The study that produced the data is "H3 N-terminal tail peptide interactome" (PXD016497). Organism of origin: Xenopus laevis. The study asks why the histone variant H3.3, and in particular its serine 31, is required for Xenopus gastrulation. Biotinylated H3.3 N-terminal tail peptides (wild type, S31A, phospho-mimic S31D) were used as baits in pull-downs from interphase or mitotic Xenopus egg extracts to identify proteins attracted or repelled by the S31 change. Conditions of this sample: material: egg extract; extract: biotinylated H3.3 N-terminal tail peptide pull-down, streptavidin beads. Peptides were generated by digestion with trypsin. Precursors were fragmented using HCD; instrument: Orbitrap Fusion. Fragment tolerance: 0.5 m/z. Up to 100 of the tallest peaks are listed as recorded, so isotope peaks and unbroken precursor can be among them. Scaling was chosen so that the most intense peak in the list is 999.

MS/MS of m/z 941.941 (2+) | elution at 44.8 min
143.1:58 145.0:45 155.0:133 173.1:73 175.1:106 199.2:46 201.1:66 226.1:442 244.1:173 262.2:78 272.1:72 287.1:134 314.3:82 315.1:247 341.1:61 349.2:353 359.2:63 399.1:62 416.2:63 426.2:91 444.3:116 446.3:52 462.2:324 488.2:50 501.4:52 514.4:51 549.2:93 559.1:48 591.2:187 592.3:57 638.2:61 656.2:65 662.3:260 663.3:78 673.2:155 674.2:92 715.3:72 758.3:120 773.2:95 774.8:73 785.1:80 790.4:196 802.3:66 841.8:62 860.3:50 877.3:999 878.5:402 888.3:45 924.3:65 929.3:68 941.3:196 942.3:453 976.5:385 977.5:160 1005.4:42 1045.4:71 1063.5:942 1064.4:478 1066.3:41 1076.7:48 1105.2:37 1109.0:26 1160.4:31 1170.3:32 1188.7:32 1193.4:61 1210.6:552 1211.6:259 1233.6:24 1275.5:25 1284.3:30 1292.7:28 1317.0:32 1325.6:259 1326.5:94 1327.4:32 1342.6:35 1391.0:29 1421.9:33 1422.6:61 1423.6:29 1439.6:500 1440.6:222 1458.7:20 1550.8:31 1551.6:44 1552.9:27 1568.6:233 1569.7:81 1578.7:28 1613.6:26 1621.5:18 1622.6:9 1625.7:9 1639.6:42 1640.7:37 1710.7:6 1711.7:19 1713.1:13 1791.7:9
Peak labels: y1 +R 175.1, y2 +S 262.2, y3 +S 349.2, y4 +L 462.2, y5 +E 591.2, y6 +A 662.3, y7 +Q 790.4, y8 +S 877.3, y9 +V 976.5, y10 +S 1063.5, y11 +F 1210.6, y12 +D 1325.6, y13 +N 1439.6, y14 +E 1568.6, y15 +A 1639.6, y16 +A 1710.7, b2 +AT 173.1, b3 +A 244.1, b4 +A 315.1, b7 +END 673.2, b13 1292.7, y10-H2O 1045.4, y13-NH3 1422.6, y14-H2O 1550.8, y14-NH3 1551.6, b2-H2O 155.0, b3-H2O 226.1, b5-H2O 426.2, b7-NH3 656.2, b8-H2O 802.3, b13-NH3 1275.5, a2 145.0, a4 287.1, a5 416.2, b5 or y4-H2O 444.3, y5 13C 592.3, y8 13C 878.5, y9 13C 977.5, y10 13C 1064.4, y11 13C 1211.6, y12 13C 1326.5, y13-NH3 13C 1423.6, y13 13C 1440.6, y14 13C 1569.7, y15 13C 1640.7
Call: ATAAENDFSVSQAELSSR
Assignment confidence: firm, 99%
Mods: none; Molecular formula: C77H123N23O32; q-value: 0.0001; Measured neutral mass: 1881.867 Da; Order not shown by the fragments: A1-T2